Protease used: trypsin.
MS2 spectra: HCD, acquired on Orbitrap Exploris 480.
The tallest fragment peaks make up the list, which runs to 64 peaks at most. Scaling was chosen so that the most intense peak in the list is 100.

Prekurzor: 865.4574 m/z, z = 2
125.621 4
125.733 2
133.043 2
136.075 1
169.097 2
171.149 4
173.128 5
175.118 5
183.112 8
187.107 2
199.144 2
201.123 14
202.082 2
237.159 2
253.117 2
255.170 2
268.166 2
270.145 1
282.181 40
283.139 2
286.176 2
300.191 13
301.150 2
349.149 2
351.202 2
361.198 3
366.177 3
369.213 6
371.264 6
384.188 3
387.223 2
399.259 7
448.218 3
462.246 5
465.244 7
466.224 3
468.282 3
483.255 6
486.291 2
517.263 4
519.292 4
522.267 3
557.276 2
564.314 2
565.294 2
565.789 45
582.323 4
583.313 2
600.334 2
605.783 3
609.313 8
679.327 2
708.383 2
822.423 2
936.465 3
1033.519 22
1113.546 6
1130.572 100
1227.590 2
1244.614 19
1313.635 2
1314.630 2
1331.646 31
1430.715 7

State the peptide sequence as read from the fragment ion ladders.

Precursor neutral mass is 1728.900 Da (m/z 865.4574, charge state 2+).

y ladder (C-terminus first), start = water + proton (19.018):
y1 175.118: +156.100 = R
y2 361.198: +186.080 = W
y3 462.246: +101.048 = T
y4 609.313: +147.067 = F
y5 708.383: +99.070 = V
y6 822.423: +114.040 = N
y7 936.465: +114.042 = N
y8 1033.519: +97.054 = P
y9 1130.572: +97.053 = P
y10 1244.614: +114.042 = N
y11 1331.646: +87.032 = S
y12 1430.715: +99.069 = V
Delta (MH+ - last y): 299.19 = an open gap

b series, read from the N-terminus, beginning at a proton (1.007):
b2 201.123: +200.116 = a gap (could be L/I + S, or T + V, in either order)
b3 300.191: +99.068 = V
b4 399.259: +99.068 = V
b5 486.291: +87.032 = S
b6 600.334: +114.043 = N

Result: <200.116>VVSNPPNNVFTWR, incomplete where a mass is shown.

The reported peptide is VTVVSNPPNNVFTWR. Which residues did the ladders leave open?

200.116: VT, 200.116 by calculation
Whole peptide: calculated 1728.895 Da, measured 1728.900.

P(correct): 99%
Assigned peaks: 1130.57 -> y9 | 565.79 -> y9^2 | 282.18 -> b3-H2O | 1331.65 -> y11 | 1033.52 -> y8 | 1244.61 -> y10 | 201.12 -> b2 | 300.19 -> b3 | 609.31 -> y4 | 183.11 -> b2-H2O | 1430.72 -> y12 | 399.26 -> b4 | 1113.55 -> y9-NH3 | 371.26 -> a4 | 173.13 -> a2 | 175.12 -> y1 | 462.25 -> y3 | 171.15 -> int(VV-CO) | 517.26 -> y8^2 | 582.32 -> b6-H2O | 361.20 -> y2 | 522.27 -> int(PPNNV) | 468.28 -> b5-H2O | 936.47 -> y7 | 708.38 -> y5 | 199.14 -> int(VV) | 1227.59 -> y10-NH3 | 301.15 -> int(VSN) | 283.14 -> int(VSN-H2O) | 600.33 -> b6 | 169.10 -> int(VS-H2O) | 1314.63 -> y11-NH3 | 187.11 -> int(VS) | 583.31 -> b6-NH3 | 822.42 -> y6 | 387.22 -> int(TVVS) | 486.29 -> b5 | 286.18 -> int(VVS) | 557.28 -> y9-NH3^2 | 1313.64 -> y11-H2O | 202.08 -> int(SN) | 268.17 -> int(VVS-H2O)